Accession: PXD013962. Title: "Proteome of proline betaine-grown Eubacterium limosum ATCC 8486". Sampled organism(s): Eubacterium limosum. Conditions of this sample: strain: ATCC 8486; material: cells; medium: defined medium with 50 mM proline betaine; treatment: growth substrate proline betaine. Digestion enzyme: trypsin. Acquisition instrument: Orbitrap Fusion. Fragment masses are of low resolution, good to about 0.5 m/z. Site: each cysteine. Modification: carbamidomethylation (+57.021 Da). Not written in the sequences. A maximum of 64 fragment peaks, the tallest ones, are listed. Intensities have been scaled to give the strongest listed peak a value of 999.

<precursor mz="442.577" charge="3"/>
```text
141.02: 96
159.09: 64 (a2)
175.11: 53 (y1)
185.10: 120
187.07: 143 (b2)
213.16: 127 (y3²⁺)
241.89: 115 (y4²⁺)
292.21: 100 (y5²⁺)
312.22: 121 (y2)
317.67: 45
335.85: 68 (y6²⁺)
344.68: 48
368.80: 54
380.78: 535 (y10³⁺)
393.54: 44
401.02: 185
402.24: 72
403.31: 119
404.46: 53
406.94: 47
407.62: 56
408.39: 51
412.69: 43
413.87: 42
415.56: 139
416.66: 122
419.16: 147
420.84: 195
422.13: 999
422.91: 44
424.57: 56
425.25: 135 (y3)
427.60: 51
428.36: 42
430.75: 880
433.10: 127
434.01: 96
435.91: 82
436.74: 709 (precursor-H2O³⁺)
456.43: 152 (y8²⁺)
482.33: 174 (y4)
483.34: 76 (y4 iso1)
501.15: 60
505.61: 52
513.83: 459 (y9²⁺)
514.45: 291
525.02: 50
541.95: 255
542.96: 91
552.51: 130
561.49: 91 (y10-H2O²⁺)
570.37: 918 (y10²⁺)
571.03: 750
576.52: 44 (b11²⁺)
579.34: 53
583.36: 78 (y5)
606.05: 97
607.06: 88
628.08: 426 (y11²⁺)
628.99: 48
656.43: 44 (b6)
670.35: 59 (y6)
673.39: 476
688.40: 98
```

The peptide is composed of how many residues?
It has 12 residues.

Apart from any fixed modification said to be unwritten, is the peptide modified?
Nope.

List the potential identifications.
ADIDKLSTGLHR 99%

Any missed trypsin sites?
The number of missed sites is 1: after K5.